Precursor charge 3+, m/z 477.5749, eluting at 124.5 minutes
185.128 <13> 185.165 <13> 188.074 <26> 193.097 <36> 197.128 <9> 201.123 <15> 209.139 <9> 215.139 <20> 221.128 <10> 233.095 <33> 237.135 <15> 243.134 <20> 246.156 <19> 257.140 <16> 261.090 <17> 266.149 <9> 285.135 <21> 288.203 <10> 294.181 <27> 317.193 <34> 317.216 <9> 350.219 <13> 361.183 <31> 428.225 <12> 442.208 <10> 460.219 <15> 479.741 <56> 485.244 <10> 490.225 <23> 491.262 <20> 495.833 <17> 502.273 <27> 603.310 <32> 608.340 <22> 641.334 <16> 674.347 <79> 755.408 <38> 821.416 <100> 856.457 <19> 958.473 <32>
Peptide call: MELVHFAIEGER
How sure: confident, 99%
Runners-up: -
Modified residues: none
Elemental formula: C63H99N17O19S
Calculated monoisotopic mass: 1429.7024 Da
Matched intensity: 57%
Cleavages seen: 7 of 11
Source protein: Homoserine kinase (thrB, Q8KAW7)
Protein positions: 130-141
Observed mass: 1429.703 Da
Fragment ions:
185.128 <13> [int(AI)] 185.165 <13> [unassigned] 188.074 <26> [unassigned] 193.097 <36> [unassigned] 197.128 <9> [unassigned] 201.123 <15> [unassigned] 209.139 <9> [int(VH-CO)] 215.139 <20> [int(EL-CO)] 221.128 <10> [unassigned] 233.095 <33> [a2] 237.135 <15> [int(VH)] 243.134 <20> [int(EL)] 246.156 <19> [unassigned] 257.140 <16> [int(HF-CO)] 261.090 <17> [b2] 266.149 <9> [unassigned] 285.135 <21> [int(HF)] 288.203 <10> [unassigned] 294.181 <27> [unassigned] 317.193 <34> [unassigned] 317.216 <9> [unassigned] 350.219 <13> [int(LVH)] 361.183 <31> [y3] 428.225 <12> [unassigned] 442.208 <10> [unassigned] 460.219 <15> [unassigned] 479.741 <56> [y8++] 485.244 <10> [unassigned] 490.225 <23> [y4] 491.262 <20> [unassigned] 495.833 <17> [unassigned] 502.273 <27> [unassigned] 603.310 <32> [y5] 608.340 <22> [unassigned] 641.334 <16> [y11-H2O++] 674.347 <79> [y6] 755.408 <38> [unassigned] 821.416 <100> [y7] 856.457 <19> [unassigned] 958.473 <32> [y8]

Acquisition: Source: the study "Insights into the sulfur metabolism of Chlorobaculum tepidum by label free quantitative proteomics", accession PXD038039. Sampled organism(s): Chlorobaculum tepidum TLS. Conditions of this sample: material: whole cell lysate; time: 40 hours post incubation. Proteolytic enzyme: trypsin. The fragmentation method was HCD.